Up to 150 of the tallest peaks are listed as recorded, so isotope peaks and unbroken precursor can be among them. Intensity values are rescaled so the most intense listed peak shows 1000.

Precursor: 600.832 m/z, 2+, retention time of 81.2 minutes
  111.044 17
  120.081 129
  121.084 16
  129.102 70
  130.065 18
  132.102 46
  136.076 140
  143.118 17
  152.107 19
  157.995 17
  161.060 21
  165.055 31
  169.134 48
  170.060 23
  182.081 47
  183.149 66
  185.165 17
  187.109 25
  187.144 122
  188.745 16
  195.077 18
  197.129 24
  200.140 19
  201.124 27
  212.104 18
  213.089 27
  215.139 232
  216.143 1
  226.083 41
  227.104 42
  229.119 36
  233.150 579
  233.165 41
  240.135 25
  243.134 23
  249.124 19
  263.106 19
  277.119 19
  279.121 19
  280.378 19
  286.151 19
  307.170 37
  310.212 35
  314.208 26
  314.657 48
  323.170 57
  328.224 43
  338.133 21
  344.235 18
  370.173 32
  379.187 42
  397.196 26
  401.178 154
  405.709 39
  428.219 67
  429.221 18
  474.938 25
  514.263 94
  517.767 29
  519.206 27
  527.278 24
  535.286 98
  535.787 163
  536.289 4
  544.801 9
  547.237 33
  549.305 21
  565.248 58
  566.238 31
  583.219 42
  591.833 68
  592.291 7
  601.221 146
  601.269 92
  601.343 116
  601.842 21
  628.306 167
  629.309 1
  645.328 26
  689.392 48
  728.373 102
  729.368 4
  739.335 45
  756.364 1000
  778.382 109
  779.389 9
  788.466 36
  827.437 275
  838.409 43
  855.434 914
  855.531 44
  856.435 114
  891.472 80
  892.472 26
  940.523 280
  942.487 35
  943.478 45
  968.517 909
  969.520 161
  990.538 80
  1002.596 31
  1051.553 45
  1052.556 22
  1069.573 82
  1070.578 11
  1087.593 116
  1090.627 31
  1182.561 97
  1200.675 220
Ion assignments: 132.102 [y1 +I], 233.150 [y2 +T], 286.151 [b2 +RE], 401.178 [b3 +D], 514.263 [b4 +L], 628.306 [b5 +N], 314.657 [b5^2], 756.364 [b6 +Q], 855.434 [b7 +V], 428.219 [b7^2], 968.517 [b8 +I], 1069.573 [b9 +T], 535.286 [b9^2], 215.139 [y2-H2O], 328.224 [y3-H2O], 739.335 [b6-NH3], 370.173 [b6-NH3^2], 838.409 [b7-NH3], 1051.553 [b9-H2O], 728.373 [a6], 827.437 [a7], 940.523 [a8], 591.833 [precursor-H2O^2], 201.124 [internal DL-CO], 229.119 [internal DL], 314.208 [internal VIT], 216.143 [y2-H2O isotope], 629.309 [b5 isotope], 856.435 [b7 isotope], 969.520 [b8 isotope], 1052.556 [b9-H2O isotope], 1070.578 [b9 isotope]
Peptide call: REDLNQVITI
Confidence in the match: 0.99
Runners-up: none in contention
PTMs: none
Formula: C51H89N15O18
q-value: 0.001
Neutral mass: 1199.649 Da
Residues the ladder does not order: R1-E2

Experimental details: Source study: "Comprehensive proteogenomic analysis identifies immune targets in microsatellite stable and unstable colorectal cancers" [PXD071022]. Organism of origin: Homo sapiens. Recorded for this sample: material: primary tumor tissue (large intestine); clinical group: mucinous adenocarcinoma; extract: HLA class I peptides (W6/32 immunoprecipitation). These peptides were analyzed without prior protease digestion. The instrument used was Orbitrap Ascend.